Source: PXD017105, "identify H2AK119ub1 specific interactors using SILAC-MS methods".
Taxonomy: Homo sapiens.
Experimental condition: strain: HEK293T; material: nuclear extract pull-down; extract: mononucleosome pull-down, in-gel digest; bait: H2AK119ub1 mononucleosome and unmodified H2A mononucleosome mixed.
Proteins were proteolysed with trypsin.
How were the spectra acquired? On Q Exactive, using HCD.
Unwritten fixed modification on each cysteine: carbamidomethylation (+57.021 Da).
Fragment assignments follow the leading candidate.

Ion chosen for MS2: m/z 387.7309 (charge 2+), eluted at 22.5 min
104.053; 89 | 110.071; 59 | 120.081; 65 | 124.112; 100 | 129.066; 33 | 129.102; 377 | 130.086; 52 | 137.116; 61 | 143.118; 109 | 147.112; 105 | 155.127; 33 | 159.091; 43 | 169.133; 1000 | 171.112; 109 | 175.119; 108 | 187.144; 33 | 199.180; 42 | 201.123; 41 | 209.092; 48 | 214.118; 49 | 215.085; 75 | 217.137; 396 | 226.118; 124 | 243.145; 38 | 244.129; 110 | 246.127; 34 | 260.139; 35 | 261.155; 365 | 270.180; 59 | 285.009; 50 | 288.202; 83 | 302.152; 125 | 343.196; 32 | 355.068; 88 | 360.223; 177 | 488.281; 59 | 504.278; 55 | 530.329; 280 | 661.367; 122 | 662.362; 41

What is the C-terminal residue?
Lysine, K.

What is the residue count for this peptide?
7 residues long.

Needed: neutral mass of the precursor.
Subtract 1.00728 from the m/z and multiply the result by 2: 773.447 Da.

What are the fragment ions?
{"y1 +K": 147.112, "y2 +N": 261.155, "y3 +V": 360.223, "y5 +GI": 530.329, "y6 +M": 661.367, "b3 +LMG": 302.152, "y1-H2O": 129.102, "y1-NH3": 130.086, "y2-H2O": 243.145, "y2-NH3": 244.129, "y3-NH3": 343.196, "a2": 217.137, "internal GIV": 270.180, "M immonium": 104.053}

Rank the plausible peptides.
  LMGIVNK: very high

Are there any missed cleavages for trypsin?
None.

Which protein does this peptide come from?
DNA-directed RNA polymerase I subunit RPA43 (POLR1F, Q3B726), residues 131 to 137.